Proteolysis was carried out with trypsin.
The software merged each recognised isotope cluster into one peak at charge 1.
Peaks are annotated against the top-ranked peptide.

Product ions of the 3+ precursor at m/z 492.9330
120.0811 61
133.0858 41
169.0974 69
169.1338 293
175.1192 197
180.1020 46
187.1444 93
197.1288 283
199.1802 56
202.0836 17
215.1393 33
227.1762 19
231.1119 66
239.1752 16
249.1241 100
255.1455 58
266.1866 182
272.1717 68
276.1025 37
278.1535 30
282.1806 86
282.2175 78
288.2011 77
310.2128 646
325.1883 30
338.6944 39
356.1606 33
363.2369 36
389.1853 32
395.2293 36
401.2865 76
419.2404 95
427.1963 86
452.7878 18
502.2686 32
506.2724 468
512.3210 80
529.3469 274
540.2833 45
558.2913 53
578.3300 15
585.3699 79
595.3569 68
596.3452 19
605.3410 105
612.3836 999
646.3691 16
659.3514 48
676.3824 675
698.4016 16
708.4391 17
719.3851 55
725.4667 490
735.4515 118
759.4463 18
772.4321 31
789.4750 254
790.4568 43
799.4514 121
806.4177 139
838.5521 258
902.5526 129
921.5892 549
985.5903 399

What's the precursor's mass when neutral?
(m/z − 1.00728) × 3 = 1475.777 Da.

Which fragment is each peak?
immonium F 120.08
y1 175.12
a2 249.12
y2-NH3 255.15
y2 272.17
b3-H2O 356.16
y3 419.24
b4-H2O 427.20
y4 506.27
b5-H2O 540.28
b5 558.29
y5 605.34
y6 719.39
y7 806.42

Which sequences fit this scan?
EFPALISNVSFPR
Confidence in the match: secure, 99%